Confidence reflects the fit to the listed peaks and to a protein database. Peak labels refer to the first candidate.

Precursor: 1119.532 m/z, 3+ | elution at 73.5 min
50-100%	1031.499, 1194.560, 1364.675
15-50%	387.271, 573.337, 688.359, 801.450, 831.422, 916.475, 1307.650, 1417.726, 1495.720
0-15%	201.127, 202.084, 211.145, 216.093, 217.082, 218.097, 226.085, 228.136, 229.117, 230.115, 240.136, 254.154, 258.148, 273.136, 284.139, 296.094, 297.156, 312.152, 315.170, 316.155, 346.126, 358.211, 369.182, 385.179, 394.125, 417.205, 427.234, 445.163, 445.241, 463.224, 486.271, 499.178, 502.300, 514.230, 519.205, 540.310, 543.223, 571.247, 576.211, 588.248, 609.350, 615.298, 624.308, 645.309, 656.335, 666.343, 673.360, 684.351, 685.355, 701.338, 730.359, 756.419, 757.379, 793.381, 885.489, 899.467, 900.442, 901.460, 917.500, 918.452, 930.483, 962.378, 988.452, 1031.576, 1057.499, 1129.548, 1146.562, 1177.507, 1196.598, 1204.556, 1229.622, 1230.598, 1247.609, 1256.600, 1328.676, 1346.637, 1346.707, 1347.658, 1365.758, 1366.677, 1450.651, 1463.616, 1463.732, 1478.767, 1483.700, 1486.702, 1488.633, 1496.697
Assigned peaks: y10 (1194.560) | y12 (1364.675) | y9 (1031.499) | y8 (916.475) | y5 (573.337) | y3 (387.271) | y7 (801.450) | y6 (688.359) | y11 (1307.650) | b7 (831.422) | y13 (1495.720) | b13 (1417.726) | int. PI (211.145) | b2 (217.082) | int. PIFSID (673.360) | b8 (918.452) | y4 (502.300) | b11-H2O (1229.622) | int. PIFS (445.241) | b10 (1146.562) | b12 (1346.707) | b11-H2O^2+ (615.298) | b3 (346.126) | int. PIF (358.211) | b11-NH3 (1230.598) | b8-H2O (900.442) | b6-H2O (666.343) | int. YDD (394.125) | int. ID (229.117) | y12-H2O (1346.637) | b11 (1247.609) | b11^2+ (624.308) | b12-H2O (1328.676) | b6 (684.351) | b14-H2O^2+ (757.379) | b18-NH3^2+ (988.452) | b10-NH3 (1129.548) | int. NS (202.084) | y12-NH3 (1347.658)
Possible peptides:
- TDEKPIFSIDTVANSENMGIYDDIDADVLR (confidence 0.99)
Modifications: none | Chemical formula: C144H226N36O54S | Monoisotopic mass: 3355.5766 Da | Bonds covered: 20 of 29 | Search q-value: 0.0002 | Observed mass: 3355.574 Da | Stretches of unproven order: T1-D2, K4-I6, I9-D10, N14-N17, V28-R30

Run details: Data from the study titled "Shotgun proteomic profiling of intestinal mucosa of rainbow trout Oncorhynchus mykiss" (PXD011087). Sample species: Oncorhynchus mykiss. Conditions of this sample: material: posterior intestinal mucosa; treatment: Yersinia ruckeri biotype 2 (A7959-11) bath exposure; time: 3 days post exposure; extract: FASP tryptic digest. Protein digestion was performed with trypsin. Spectra from TripleTOF 5600.